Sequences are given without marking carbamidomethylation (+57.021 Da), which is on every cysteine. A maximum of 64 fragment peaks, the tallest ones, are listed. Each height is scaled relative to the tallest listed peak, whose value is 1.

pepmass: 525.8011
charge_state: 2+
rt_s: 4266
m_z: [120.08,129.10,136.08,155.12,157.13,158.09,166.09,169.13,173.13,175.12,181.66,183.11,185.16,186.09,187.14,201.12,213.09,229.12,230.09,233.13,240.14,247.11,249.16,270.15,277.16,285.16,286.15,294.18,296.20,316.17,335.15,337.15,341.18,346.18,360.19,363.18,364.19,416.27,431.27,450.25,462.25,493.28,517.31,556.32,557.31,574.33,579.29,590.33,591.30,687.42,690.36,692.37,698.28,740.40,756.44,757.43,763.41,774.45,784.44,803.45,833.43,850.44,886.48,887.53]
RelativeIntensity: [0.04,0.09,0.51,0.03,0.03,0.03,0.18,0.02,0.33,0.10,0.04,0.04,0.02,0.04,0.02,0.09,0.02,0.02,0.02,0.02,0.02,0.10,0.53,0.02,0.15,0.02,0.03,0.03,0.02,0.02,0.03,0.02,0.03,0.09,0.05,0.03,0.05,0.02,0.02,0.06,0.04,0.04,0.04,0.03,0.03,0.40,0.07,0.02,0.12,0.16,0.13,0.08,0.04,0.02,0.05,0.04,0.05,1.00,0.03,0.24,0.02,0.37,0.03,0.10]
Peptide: YLSIGTLQR
Conf.: 99%
Chemical formula: C47H79N13O14
Matched intensity: 62%
Fragment matches:
| m/z | ion |
|---|---|
| 136.08 | imm(Y) |
| 158.09 | y1-NH3 |
| 173.13 | int. LS-CO |
| 175.12 | y1 |
| 183.11 | int. LS-H2O |
| 201.12 | int. LS |
| 249.16 | a2 |
| 277.16 | b2 |
| 286.15 | y2-NH3 |
| 346.18 | b3-H2O |
| 364.19 | b3 |
| 416.27 | y3 |
| 517.31 | y4 |
| 556.32 | y5-H2O |
| 557.31 | y5-NH3 |
| 574.33 | y5 |
| 687.42 | y6 |
| 756.44 | y7-H2O |
| 757.43 | y7-NH3 |
| 774.45 | y7 |
| 887.53 | y8 |
Likely interfering peptide: VM(ox)LVEVMGR (2+, m/z 525.28): b2 247.11, b3 360.19, y3 363.18, y4 462.25, y5 591.30, y6 690.36, y7 803.45

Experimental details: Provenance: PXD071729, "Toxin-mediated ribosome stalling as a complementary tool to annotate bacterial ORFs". Source organism: Mycobacterium tuberculosis H37Rv. Peptides were produced with trypsin as the protease. Instrument of acquisition: Orbitrap Eclipse.